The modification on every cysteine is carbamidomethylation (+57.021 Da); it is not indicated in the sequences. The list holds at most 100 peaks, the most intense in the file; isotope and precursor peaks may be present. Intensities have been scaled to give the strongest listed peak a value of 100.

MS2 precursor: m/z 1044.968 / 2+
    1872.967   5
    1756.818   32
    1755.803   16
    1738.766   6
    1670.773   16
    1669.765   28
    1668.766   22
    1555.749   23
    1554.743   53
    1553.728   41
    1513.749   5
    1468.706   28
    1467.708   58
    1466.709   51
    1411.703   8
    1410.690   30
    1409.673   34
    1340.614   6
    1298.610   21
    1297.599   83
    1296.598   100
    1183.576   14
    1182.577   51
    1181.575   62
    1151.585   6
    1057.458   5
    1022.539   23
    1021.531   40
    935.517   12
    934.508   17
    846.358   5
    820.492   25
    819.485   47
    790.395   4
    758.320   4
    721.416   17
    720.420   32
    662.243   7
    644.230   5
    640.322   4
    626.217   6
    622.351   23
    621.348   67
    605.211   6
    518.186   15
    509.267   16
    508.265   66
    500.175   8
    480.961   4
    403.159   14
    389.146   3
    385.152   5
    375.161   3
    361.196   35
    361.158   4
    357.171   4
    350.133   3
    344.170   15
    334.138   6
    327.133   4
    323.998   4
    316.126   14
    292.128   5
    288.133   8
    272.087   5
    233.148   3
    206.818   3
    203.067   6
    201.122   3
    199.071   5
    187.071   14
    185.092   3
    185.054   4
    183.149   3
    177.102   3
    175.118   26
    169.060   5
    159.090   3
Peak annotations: 175.118 [y1 +R], 361.196 [y2 +W], 508.265 [y3 +F], 621.348 [y4 +L], 720.420 [y5 +V], 819.485 [y6 +V], 934.508 [y7 +D], 1021.531 [y8 +S], 1181.575 [y9 +C], 1296.598 [y10 +D], 1409.673 [y11 +L], 1466.709 [y12 +G], 1553.728 [y13 +S], 1668.766 [y14 +D], 1755.803 [y15 +S], 187.071 [b2 +EG], 334.138 [b3 +F], 344.170 [y2-17], 1738.766 [y15-17], 169.060 [b2-18], 316.126 [b3-18], 403.159 [b4-18], 518.186 [b5-18], 605.211 [b6-18], 662.243 [b7-18], 185.054 [int. SD-18], 203.067 [int. SD], 292.128 [int. GFS], 350.133 [int. FSD], 389.146 [int. LDC], 159.090 [imm(W)], 509.267 [y3 iso1], 622.351 [y4 iso1], 820.492 [y6 iso1], 935.517 [y7 iso1], 1022.539 [y8 iso1], 1182.577 [y9 iso1], 1183.576 [y9 iso2], 1297.599 [y10 iso1], 1298.610 [y10 iso2], 1467.708 [y12 iso1], 1468.706 [y12 iso2], 1554.743 [y13 iso1], 1555.749 [y13 iso2], 1669.765 [y14 iso1], 1670.773 [y14 iso2], 1756.818 [y15 iso1]
Top candidate: EGFSDSGLDCSDVVLFWR (prob. 99%)
PTMs: only the fixed ones | Molecular formula: C92H133N23O31S | Calculated monoisotopic mass: 2087.9259 Da | Matched intensity: 88% | Bond coverage: 16 of 17 | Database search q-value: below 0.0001 | Residues whose order the peaks leave open: E1-G2

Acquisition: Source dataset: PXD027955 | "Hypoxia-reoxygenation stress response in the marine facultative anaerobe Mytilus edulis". The sample analysed here came from Mytilus edulis. Recorded for this sample: material: digestive gland mitochondria; extract: phosphoprotein enrichment; treatment: hypoxia-reoxygenation (10 min anoxia, 15 min reoxygenation). Digestion protease: trypsin. Recorded on Q Exactive.